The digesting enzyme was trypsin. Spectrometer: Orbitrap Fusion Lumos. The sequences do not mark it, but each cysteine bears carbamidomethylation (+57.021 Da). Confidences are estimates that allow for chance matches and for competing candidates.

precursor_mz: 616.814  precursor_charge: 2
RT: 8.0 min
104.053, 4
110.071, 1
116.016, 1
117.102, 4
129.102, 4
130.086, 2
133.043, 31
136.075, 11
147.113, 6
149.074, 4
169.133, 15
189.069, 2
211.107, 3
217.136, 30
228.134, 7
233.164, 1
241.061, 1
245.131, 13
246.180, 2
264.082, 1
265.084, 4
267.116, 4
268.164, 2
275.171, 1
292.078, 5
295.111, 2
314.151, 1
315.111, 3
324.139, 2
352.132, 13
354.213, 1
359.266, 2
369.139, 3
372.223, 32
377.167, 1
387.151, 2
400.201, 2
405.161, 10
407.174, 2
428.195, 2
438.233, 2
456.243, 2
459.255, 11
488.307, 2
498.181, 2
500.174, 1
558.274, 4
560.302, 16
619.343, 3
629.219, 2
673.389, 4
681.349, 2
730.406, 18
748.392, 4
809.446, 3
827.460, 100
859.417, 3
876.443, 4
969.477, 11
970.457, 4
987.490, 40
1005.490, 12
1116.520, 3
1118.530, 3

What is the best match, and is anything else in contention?
1. VQEQEMELVK | 99%

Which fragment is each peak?
147.113 y1
246.180 y2
359.266 y3
488.307 y4
619.343 y5
748.392 y6
876.443 y7
1005.490 y8
228.134 b2
129.102 y1-H2O
130.086 y1-NH3
859.417 y7-NH3
1116.520 y9-NH3
558.274 y9-H2O++
211.107 b2-NH3
369.139 internal-EQE-H2O
387.151 internal-EQE
104.053 Imm-M

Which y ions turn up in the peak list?
y1, y2, y3, y4, y5, y6, y7 and y8.

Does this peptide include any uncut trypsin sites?
The peptide contains none.

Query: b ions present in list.
b2.

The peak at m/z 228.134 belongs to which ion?
m/z 228.134: b2, the first 2 residues (VQ), charge 1+.